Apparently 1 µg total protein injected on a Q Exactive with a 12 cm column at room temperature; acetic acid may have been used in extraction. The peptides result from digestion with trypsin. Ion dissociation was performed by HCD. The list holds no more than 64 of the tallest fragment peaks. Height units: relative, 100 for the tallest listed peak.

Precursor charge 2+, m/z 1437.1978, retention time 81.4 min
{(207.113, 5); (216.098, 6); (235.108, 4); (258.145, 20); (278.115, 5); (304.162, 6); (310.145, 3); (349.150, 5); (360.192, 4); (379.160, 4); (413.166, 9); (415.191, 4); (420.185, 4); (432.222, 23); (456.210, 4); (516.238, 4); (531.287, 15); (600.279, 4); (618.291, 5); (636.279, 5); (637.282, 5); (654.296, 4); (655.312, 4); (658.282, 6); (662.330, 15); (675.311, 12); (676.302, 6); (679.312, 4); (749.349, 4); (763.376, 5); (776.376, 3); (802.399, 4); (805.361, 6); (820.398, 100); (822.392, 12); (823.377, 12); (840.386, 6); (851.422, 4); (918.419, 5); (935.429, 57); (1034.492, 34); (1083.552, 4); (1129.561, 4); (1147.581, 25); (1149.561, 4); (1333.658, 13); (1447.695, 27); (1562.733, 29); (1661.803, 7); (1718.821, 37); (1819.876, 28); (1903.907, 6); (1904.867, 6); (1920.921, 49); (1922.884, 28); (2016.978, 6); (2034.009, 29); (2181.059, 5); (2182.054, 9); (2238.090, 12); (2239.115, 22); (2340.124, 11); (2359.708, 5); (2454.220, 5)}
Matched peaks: {"y2+": 304.162, "y3+": 432.222, "y4+": 531.287, "y5+": 662.330, "y6+": 763.376, "y7+": 820.398, "y8+": 935.429, "y9+": 1034.492, "y10+": 1147.581, "y11+": 1333.658, "y12+": 1447.695, "y13+": 1562.733, "y14+": 1661.803, "y15+": 1718.821, "y16+": 1819.876, "y17+": 1920.921, "y18+": 2034.009, "y19+": 2181.059, "y20+": 2238.090, "b3+": 258.145, "b8+": 840.386, "y3-NH3+": 415.191, "y7-H2O+": 802.399, "y10-H2O+": 1129.561, "y17-NH3+": 1903.907, "y18-NH3+": 2016.978, "b6-H2O+": 618.291, "b7-H2O+": 675.311, "b7-NH3+": 676.302, "b8-H2O+": 822.392, "b8-NH3+": 823.377, "int. AY-CO": 207.113, "int. NT": 216.098, "int. AY": 235.108, "int. YN": 278.115, "int. AYN": 349.150, "int. YNT": 379.160, "int. NTGF": 420.185, "y19+ 13C": 2182.054}
Best match: SVAYNTGFLTTGVDNWLVDGTMVQER (confident, 99%)
Backbone bonds with an ion: 20 of 25; Neutral mass: 2872.381 Da; Stretches of unproven order: S1-A3, Y4-T6, E25-R26